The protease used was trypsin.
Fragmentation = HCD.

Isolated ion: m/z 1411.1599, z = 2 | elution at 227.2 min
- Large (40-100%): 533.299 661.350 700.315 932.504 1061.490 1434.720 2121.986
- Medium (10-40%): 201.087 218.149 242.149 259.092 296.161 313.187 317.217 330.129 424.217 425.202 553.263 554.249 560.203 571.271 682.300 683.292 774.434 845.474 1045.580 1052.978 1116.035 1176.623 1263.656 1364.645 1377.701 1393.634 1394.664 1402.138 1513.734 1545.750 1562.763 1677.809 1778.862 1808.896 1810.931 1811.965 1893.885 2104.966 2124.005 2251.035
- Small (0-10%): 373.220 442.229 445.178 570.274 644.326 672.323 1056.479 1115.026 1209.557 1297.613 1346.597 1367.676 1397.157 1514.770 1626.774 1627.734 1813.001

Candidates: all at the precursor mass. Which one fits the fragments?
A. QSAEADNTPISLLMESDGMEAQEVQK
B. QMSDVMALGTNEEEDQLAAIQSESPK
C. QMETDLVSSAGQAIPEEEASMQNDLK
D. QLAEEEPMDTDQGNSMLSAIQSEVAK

It is D, QLAEEEPMDTDQGNSMLSAIQSEVAK. The number of matched b and y ions is 0 for A, 0 for B, 0 for C and 24 for D.

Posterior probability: 99%
Labelled peaks: {"internal AE": 201.087, "y2+": 218.149, "b2+": 242.149, "internal EE": 259.092, "b3-NH3+": 296.161, "b3+": 313.187, "y3+": 317.217, "internal AEE": 330.129, "b4-H2O+": 424.217, "b4-NH3+": 425.202, "b4+": 442.229, "internal PMDT": 445.178, "y5+": 533.299, "b5-H2O+": 553.263, "b5-NH3+": 554.249, "internal PMDTD": 560.203, "b5+": 571.271, "y6-NH3+": 644.326, "y6+": 661.350, "a6+": 672.323, "b6-H2O+": 682.300, "b6-NH3+": 683.292, "b6+": 700.315, "y7+": 774.434, "y8+": 845.474, "y9+": 932.504, "y10+": 1045.580, "y20-NH3++": 1052.978, "y20++": 1061.490, "y11+": 1176.623, "y12+": 1263.656, "y13+": 1377.701, "p-H2O++": 1402.138, "y14+": 1434.720, "y15-NH3+": 1545.750, "y15+": 1562.763, "y16+": 1677.809, "y17+": 1778.862, "y18+": 1893.885, "y20-NH3+": 2104.966, "y20+": 2121.986, "y21+": 2251.035}